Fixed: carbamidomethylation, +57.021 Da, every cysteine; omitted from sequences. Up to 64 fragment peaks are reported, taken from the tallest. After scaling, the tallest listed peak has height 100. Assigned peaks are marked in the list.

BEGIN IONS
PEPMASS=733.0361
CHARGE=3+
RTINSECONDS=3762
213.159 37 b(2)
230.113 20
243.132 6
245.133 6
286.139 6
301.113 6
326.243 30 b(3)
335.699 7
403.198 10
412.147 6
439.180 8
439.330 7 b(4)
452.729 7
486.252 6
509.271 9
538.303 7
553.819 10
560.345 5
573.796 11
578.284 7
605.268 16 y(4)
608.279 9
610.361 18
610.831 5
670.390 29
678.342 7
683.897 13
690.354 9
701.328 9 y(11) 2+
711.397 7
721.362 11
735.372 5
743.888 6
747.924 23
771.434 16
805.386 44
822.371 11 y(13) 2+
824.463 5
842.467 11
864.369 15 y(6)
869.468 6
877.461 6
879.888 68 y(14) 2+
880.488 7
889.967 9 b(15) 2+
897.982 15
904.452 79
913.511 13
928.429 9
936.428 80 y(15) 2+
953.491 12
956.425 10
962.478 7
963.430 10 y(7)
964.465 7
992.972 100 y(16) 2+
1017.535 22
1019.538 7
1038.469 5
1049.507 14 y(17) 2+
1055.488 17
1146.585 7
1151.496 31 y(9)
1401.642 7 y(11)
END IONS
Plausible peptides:
1. VLLLN(deam)NQHLGMVMQWEDR (confidence 0.90)
2. VLLLNN(deam)QHLGMVMQWEDR (confidence 0.10)
Formula: C96H153N27O28S2
Precursor error: +2.0 ppm
Share of listed intensity explained: 43%
Backbone bonds with an ion: 11 of 17
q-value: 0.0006
Neutral mass: 2196.086 Da
Residues whose order the peaks leave open: N6-Q7, H8-L9, G10-M11, M13-Q14, E16-R18

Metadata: The sample is from Arabidopsis thaliana. Digestion: trypsin. Mass spectrometer used: maXis.